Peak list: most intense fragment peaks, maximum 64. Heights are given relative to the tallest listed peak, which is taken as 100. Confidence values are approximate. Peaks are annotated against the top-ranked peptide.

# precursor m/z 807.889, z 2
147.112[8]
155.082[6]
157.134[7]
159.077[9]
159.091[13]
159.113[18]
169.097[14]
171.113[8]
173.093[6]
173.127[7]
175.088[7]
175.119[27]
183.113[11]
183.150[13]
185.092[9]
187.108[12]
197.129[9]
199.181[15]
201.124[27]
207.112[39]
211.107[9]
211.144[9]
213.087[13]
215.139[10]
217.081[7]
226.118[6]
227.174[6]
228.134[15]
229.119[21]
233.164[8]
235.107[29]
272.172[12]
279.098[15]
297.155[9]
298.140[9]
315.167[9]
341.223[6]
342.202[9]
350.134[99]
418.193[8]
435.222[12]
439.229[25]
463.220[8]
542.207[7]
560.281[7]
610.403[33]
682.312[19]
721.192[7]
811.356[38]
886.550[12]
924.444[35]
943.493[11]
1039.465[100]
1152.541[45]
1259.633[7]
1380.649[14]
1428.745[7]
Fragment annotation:
175.12 y1
199.18 int LL-CO
201.12 int DL-CO
207.11 a2
217.08 int DT
227.17 int LL
229.12 int DL
235.11 b2
279.10 int YD
342.20 int DLL
350.13 b3
435.22 a4
439.23 y3
463.22 b4
682.31 y5
811.36 y6
924.44 y7
1039.47 y8
1152.54 y9
1380.65 y11
Best match: AYDLLDIEQDTYR
Conf.: 99%
Other candidates: none
Modified residues: none
Matched intensity: 61%
Bond coverage: 9 of 12
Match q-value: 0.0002
Protein match: Syntaxin-binding protein 2 (STXBP2, Q15833)
Peptide ends: one end was not made by the enzyme

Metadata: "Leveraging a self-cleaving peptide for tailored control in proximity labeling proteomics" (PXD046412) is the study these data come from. Sample source (organism): Homo sapiens. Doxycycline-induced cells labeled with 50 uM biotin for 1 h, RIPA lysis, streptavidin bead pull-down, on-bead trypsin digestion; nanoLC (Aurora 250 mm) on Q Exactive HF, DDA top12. Experimental condition: material: cells; extract: streptavidin pull-down of biotinylated proteins. Digestion of the proteins employed trypsin. Recorded on Q Exactive HF. Charge deconvolution was applied to those fragments whose charge was readable.